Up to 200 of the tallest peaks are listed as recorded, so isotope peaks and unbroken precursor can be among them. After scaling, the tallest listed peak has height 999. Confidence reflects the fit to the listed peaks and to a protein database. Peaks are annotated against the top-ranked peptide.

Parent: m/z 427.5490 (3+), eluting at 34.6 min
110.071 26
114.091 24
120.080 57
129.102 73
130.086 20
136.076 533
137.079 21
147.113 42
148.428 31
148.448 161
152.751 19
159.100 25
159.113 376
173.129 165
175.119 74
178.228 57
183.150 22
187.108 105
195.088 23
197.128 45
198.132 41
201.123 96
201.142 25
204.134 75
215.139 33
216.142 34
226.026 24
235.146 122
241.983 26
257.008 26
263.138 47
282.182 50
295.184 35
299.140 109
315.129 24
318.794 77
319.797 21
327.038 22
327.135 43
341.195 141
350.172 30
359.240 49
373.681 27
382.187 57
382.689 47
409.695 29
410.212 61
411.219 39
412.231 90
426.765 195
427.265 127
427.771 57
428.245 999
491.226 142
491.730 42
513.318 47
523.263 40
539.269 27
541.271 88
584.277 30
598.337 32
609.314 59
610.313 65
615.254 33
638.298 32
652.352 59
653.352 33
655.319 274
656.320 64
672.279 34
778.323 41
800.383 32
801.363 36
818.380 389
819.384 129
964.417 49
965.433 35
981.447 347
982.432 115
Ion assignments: 147.113 y1 | 204.134 y2 | 341.195 y3 | 412.231 y4 | 541.271 y5 | 655.319 y6 | 818.380 y7 | 409.695 y7++ | 981.447 y8 | 491.226 y8++ | 584.277 y10++ | 201.123 b2 | 129.102 y1-H2O | 130.086 y1-NH3 | 187.108 y2-NH3 | 523.263 y5-H2O | 638.298 y6-NH3 | 801.363 y7-NH3 | 964.417 y8-NH3 | 282.182 b3-H2O | 173.129 a2 | 195.088 internal-HG | 235.146 internal-VY-CO | 263.138 internal-VY | 299.140 internal-YY-CO | 315.129 internal-NEA | 327.135 internal-YY | 350.172 internal-SVY | 110.071 Imm-H | 136.076 Imm-Y | 137.079 Imm-Y iso1 | 491.730 y8++ iso1 | 656.320 y6 iso1 | 819.384 y7 iso1
Proposed peptides:
1) ISVYYNEAHGK | 99%
Mods: none
Molecular formula: C58H85N15O18
Matched intensity: 50%
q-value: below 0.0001
Neutral mass: 1279.625 Da
Stretches of unproven order: none

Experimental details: Peptides were produced with trypsin as the protease. The instrument in this experiment was Orbitrap Fusion Lumos; ions were fragmented by HCD.